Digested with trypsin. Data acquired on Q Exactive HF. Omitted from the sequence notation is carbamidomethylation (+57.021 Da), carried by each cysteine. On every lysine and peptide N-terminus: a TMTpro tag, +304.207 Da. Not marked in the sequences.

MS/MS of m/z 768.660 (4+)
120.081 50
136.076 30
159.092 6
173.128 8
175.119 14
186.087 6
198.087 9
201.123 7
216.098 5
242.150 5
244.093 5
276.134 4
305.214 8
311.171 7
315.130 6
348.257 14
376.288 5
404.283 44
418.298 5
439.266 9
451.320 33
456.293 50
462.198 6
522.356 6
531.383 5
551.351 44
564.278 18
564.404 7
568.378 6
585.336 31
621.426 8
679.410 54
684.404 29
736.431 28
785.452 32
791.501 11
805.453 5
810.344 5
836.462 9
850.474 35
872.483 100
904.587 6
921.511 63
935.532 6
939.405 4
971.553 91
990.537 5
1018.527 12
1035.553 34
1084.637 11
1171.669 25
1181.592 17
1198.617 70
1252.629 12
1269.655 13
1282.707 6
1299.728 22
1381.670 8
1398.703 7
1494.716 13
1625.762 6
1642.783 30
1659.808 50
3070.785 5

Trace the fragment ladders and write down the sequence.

At charge 4+, a precursor m/z of 768.660 gives a neutral mass of 3070.611 Da.

y ions: C-terminus first, starting mass water plus a proton (19.018):
y1 175.119: +156.101 = R
y? 456.293: +281.174 = residues left unassigned
y? 585.336: +129.043 = E
y? 684.404: +99.068 = V
y? 785.452: +101.048 = T
y? 872.483: +87.031 = S
y? 971.553: +99.070 = V
y? 1084.637: +113.084 = L/I
y? 1171.669: +87.032 = S
y? 1299.728: +128.059 = Q
From the final y ion to the full peptide (MH+): 1771.89 = residues left unassigned

b-ion series, N-terminus onward, starting at 1.007 (a proton):
b1 404.283: +403.276 = V with the terminal +304.21
b2 551.351: +147.068 = F
b3 679.410: +128.059 = Q
b4 736.431: +57.021 = G
b5 850.474: +114.043 = N
b6 921.511: +71.037 = A
b7 1035.553: +114.042 = N
b8 1198.617: +163.064 = Y
b9 1269.655: +71.038 = A
b10 1398.703: +129.048 = E
b12 1659.808: +261.105 = a gap that could be F + N

The complement of y 1299.728 lies 113.09 from b 1659.808: L/I

Putting the steps together: VFQGNANYAE{261.105}LQSLVSTVE{281.174}R. This is not a full sequence. Mass does not tell L from I, so L stands for either.

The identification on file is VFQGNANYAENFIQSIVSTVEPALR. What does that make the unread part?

261.105: NF, 261.111 by calculation
281.174: PAL, 281.174 by calculation
Peptide mass: 3070.605 Da (calculated).

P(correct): 99%
Peak identities: 175.119 -> y1 | 456.293 -> y4 | 585.336 -> y5 | 684.404 -> y6 | 785.452 -> y7 | 872.483 -> y8 | 971.553 -> y9 | 1084.637 -> y10 | 1171.669 -> y11 | 1299.728 -> y12 | 404.283 -> b1 | 551.351 -> b2 | 679.410 -> b3 | 736.431 -> b4 | 850.474 -> b5 | 921.511 -> b6 | 1035.553 -> b7 | 1198.617 -> b8 | 1269.655 -> b9 | 1398.703 -> b10 | 1659.808 -> b12 | 439.266 -> y4-NH3 | 1282.707 -> y12-NH3 | 1018.527 -> b7-NH3 | 1181.592 -> b8-NH3 | 1252.629 -> b9-NH3 | 1381.670 -> b10-NH3 | 1642.783 -> b12-NH3 | 376.288 -> a1 | 173.128 -> internal SI-CO | 186.087 -> internal QG | 198.087 -> internal QS-H2O | 201.123 -> internal SI | 216.098 -> internal QS | 242.150 -> internal IQ | 244.093 -> internal EN | 276.134 -> internal FQ | 315.130 -> internal AEN | 462.198 -> internal AENF | 120.081 -> Imm-F | 136.076 -> Imm-Y | 305.214 -> intact tag